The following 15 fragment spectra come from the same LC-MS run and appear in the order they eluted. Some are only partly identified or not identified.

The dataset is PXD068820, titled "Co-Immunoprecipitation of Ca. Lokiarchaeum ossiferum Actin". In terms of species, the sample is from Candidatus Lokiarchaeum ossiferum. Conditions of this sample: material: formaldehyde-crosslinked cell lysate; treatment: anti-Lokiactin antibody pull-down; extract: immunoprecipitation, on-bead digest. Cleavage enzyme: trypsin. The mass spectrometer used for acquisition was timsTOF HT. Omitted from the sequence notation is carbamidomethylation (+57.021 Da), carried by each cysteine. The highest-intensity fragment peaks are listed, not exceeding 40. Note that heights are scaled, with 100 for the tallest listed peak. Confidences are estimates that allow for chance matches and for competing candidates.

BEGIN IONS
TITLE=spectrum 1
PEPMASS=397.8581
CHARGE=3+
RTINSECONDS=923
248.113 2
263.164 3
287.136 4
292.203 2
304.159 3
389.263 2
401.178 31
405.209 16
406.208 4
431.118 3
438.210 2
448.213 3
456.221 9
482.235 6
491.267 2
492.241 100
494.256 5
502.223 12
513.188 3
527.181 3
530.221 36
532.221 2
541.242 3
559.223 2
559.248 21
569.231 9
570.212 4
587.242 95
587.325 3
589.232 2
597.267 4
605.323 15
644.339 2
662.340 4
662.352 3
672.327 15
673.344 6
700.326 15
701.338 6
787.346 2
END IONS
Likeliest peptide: REDEGLSTER, 99%
Fragment matches:
y4: 492.241
b5: 587.242
b4: 530.221
b3: 401.178
a5: 559.248
y3: 405.209
a6: 672.327
y5: 605.323
b6: 700.326
a4: 502.223
b5-H2O: 569.231
y2-NH3: 287.136
b5-NH3: 570.212
y2: 304.159
y6: 662.352
b4-NH3: 513.188
y6-H2O: 644.339

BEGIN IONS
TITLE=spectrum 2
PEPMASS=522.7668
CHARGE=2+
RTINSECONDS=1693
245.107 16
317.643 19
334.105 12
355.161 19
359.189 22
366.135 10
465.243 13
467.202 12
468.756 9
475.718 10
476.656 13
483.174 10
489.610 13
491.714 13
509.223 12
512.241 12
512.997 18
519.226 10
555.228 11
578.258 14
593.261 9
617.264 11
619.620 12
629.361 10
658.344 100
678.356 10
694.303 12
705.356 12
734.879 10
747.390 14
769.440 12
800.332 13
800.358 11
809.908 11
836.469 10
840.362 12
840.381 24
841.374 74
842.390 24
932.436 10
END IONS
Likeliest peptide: TGDIPADIDK, 60%
Fragment matches:
y6: 658.344

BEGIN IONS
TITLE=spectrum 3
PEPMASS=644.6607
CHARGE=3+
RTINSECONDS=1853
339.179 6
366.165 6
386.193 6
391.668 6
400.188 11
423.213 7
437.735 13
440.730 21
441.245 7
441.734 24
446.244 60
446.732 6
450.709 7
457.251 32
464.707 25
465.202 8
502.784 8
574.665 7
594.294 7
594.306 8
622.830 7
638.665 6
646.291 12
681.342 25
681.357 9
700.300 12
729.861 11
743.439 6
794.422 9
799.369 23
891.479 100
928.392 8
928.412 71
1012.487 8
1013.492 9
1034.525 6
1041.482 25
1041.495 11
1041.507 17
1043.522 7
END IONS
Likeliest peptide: GNRDAEGVEIPLSHPNAR, 90%
Fragment matches:
y8: 891.479
b9: 928.412
y8 2+: 446.244
y4: 457.251
b9 2+: 464.707
y6: 681.342
b8: 799.369
b7: 700.300
b8 2+: 400.188
b10: 1041.495
y7: 794.422
a10: 1013.492
y9 2+: 502.784
y5: 594.306

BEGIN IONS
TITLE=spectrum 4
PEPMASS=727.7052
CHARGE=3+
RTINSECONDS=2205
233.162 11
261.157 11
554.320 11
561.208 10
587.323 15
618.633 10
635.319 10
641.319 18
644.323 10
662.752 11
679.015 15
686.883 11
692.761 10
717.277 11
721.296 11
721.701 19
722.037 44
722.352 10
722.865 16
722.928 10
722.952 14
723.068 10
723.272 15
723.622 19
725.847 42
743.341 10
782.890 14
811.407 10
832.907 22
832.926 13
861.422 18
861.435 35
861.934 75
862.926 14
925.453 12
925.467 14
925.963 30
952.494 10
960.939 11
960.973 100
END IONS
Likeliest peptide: FLAQGTIYPDRVESQAGSGGK, 90%
Fragment matches:
b18 2+: 960.973
prec-H2O 3+ isotope: 722.037
y14 2+: 725.847
y16 2+: 832.907
prec-H2O 3+: 721.701
y17 2+: 861.422
y18 2+: 925.453
a2: 233.162
b2: 261.157

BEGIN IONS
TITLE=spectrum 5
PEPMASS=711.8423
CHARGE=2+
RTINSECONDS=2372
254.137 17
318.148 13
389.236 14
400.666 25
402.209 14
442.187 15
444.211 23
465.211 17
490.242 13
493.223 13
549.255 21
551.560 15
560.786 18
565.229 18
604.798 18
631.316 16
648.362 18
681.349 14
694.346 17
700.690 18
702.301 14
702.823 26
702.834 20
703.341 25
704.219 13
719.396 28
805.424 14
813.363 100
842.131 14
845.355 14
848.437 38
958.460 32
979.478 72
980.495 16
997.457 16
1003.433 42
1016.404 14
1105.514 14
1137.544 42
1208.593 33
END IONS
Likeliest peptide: DVAGTMEASATELK, 99%
Fragment matches:
y9: 979.478
y11: 1137.544
y8: 848.437
y12: 1208.593
y7: 719.396
prec-NH3 2+: 703.341
b5: 444.211
prec-H2O 2+: 702.834
y12 2+: 604.798
y6: 648.362
y3: 389.236
y9 2+: 490.242

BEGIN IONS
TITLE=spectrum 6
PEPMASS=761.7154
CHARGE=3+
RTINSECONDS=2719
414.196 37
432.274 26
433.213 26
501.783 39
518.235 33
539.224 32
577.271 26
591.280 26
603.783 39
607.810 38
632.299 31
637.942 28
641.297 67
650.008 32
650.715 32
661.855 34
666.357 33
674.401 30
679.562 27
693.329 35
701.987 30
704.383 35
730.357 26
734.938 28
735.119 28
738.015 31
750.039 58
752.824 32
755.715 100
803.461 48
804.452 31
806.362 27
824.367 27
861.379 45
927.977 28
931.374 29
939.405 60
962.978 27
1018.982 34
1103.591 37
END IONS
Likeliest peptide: VHQQAEMDLQTAQEELALTK, 90%
Fragment matches:
prec-H2O 3+: 755.715
b11 2+: 641.297
b8: 939.405
y7: 803.461
b15-NH3 2+: 861.379
y9 2+: 501.783
y11-NH3 2+: 607.810
y10: 1103.591
b6: 693.329
b9-NH3 2+: 518.235
b11-H2O 2+: 632.299
y6: 674.401
b7: 824.367
b7-H2O: 806.362
y4: 432.274

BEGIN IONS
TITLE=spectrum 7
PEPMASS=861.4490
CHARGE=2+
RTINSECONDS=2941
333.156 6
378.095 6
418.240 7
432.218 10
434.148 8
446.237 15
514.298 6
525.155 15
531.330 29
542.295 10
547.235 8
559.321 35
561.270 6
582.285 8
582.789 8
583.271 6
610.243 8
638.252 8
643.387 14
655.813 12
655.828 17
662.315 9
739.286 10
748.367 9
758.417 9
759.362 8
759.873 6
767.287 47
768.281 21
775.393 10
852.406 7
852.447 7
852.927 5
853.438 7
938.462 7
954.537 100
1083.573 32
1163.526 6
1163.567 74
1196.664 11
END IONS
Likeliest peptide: IIANFPQYLTEEQR, 99%
Fragment matches:
y9: 1163.567
b5: 559.321
a5: 531.330
y10 2+: 655.828
b5-NH3: 542.295
y3: 432.218
y6: 775.393
y5: 662.315
y12 2+: 748.367
y9 2+ isotope: 582.789
y9 2+: 582.285
y7: 938.462
prec-H2O 2+: 852.447
internal ANF: 333.156
y4: 561.270
prec-NH3 2+: 852.927
Likely interfering peptide: FGCCLEPVDALNVAR (2+, m/z 860.91): b4 525.155, y6 643.387, y7 758.417, b6 767.287, y9 954.537, y11 1196.664

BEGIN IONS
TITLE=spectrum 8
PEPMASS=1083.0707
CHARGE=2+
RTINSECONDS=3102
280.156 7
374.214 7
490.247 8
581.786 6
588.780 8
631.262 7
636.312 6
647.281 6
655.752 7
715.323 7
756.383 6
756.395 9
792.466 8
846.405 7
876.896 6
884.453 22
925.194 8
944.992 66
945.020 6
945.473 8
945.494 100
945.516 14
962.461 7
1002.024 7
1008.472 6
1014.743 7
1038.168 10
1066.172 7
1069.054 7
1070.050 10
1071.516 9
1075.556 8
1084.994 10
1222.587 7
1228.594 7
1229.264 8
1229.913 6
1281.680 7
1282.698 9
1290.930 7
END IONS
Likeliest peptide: YIPPVADGAPPAATVLGDGIDR, 60%
Fragment matches:
y9: 945.494
y20 2+: 944.992
b9: 884.453
b7: 756.395
y13: 1281.680

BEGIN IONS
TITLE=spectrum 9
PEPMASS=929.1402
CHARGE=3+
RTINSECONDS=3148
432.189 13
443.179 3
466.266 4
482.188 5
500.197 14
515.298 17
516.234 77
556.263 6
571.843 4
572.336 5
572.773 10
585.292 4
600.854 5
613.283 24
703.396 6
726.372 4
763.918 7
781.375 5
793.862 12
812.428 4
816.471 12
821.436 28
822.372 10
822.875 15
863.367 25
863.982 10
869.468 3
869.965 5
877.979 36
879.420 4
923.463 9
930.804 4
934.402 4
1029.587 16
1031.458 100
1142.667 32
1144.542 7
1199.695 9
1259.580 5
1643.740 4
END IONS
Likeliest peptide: RFTANIINVIGPETDIPAPDM(+15.99)NTGGR, 90%
Fragment matches:
y10: 1031.458
y10 2+: 516.234
b16 2+: 877.979
b10: 1142.667
b15 2+: 821.436
y8: 863.367
b9 2+: 515.298
b9: 1029.587
y16 2+ isotope: 822.875
y8 2+: 432.189
b7: 816.471
y15 2+: 793.862
y11 2+: 572.773
y16 2+: 822.372
b11: 1199.695
prec-NH3 3+: 923.463
b14 2+: 763.918
y11: 1144.542
internal PETDI: 556.263
b6: 703.396
b16-NH3 2+ isotope: 869.965
y12: 1259.580
b10 2+: 571.843
b15-H2O 2+: 812.428
y9: 934.402
y16: 1643.740
b16-NH3 2+: 869.468
internal PETD: 443.179

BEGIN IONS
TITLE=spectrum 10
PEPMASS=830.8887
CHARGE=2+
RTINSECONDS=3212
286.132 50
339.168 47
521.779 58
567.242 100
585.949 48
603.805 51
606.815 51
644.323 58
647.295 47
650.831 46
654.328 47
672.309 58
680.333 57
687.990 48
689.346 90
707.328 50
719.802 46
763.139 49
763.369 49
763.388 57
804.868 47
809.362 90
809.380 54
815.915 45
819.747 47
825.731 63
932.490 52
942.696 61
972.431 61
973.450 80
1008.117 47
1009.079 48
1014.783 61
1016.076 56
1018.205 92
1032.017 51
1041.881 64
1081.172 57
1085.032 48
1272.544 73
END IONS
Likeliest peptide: GAFLNWYEIEGM(+15.99)SK, 90%
Fragment matches:
y5: 567.242
y7: 809.362
b6: 689.346
y10: 1272.544
y8: 972.431
b6-NH3: 672.309
y6: 680.333

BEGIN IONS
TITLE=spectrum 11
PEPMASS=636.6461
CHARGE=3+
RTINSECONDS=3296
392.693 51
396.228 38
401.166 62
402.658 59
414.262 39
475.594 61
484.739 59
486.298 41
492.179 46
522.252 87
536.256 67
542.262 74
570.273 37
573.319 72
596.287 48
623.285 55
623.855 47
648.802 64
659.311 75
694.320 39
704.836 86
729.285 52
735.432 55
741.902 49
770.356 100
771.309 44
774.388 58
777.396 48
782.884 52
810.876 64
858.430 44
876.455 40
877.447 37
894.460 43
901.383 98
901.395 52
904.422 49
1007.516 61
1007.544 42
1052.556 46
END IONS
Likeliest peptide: DHALADFMIGTYSLPEK, 90%
Fragment matches:
b7: 770.356
b8: 901.383
b12-H2O 2+: 659.311
y5: 573.319
b10 2+: 536.256
b6: 623.285
y8: 894.460
y9: 1007.544
y4: 486.298
y8-H2O: 876.455
y8-NH3: 877.447

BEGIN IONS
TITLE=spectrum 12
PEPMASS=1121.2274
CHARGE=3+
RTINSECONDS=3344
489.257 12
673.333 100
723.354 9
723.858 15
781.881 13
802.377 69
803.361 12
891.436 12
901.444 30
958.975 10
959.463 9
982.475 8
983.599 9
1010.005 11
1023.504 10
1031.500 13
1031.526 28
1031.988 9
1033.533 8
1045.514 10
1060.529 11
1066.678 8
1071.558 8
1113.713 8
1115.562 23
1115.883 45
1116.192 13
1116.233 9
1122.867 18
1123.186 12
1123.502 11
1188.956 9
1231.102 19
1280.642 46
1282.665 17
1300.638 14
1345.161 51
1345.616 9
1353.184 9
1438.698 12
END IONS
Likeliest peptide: IVGYNTEADVHFVPVSAYVGDNLVEPSPNMK, 60%
Fragment matches:
y6: 673.333
y7: 802.377
b25 2+: 1345.161
b24 2+: 1280.642
y8: 901.444
b19 2+: 1031.526
b23 2+: 1231.102
b13 2+ isotope: 723.858
y14 2+: 781.881
y28 3+: 1031.500
b17-H2O 2+: 891.436
y18 2+: 958.975
b13 2+: 723.354

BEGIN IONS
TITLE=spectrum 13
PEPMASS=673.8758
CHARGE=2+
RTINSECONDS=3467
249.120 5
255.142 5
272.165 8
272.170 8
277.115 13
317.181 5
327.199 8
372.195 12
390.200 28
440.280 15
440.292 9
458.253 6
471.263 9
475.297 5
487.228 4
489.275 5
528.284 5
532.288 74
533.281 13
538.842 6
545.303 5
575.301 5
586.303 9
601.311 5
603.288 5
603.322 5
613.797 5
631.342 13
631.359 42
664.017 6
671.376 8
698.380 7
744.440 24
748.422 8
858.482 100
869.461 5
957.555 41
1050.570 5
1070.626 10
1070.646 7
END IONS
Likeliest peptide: EFLVNLVPYPR, 99%
Fragment matches:
y7: 858.482
y4: 532.288
y5: 631.359
y8: 957.555
b3: 390.200
y6: 744.440
b2: 277.115
b3-H2O: 372.195
y9: 1070.626
b4-H2O: 471.263
y2: 272.170
b6-H2O: 698.380
a2: 249.120
b4: 489.275
b5: 603.322
y2-NH3: 255.142

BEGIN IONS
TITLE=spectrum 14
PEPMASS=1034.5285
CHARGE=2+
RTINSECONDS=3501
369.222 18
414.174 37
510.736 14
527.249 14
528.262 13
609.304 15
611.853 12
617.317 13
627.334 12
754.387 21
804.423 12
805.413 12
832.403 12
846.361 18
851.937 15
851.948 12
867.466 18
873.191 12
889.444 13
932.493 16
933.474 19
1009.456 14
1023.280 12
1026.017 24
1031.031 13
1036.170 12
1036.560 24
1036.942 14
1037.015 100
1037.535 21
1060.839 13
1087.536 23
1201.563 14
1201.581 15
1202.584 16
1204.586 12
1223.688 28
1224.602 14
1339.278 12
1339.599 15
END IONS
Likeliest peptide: NNNAIVQLNPLNMALEDGK, 90%
Fragment matches:
b4: 414.174
prec-NH3 2+: 1026.017
y10: 1087.536
b7: 754.387
b8: 867.466
y11 isotope: 1202.584
b6-NH3: 609.304
y11: 1201.581
b5: 527.249

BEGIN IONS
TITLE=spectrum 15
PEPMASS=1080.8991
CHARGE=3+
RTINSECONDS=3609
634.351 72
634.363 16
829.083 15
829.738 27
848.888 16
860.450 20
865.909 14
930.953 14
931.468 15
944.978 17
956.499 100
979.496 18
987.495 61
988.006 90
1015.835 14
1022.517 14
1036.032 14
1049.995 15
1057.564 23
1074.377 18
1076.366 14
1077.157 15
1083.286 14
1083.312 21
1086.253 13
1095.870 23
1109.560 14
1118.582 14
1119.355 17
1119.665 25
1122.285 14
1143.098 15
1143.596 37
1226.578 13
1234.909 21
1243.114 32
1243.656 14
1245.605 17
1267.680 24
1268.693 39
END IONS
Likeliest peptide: KISELEDTDIVSSNTLDLPLTPLDENLQK, 60%
Fragment matches:
y8: 956.499
y11 2+: 634.351
b18 2+: 987.495
b21 2+ isotope: 1143.596
y11: 1267.680
y9: 1057.564
b21 2+: 1143.098
b11: 1243.656
b19 2+: 1036.032
b17 2+: 930.953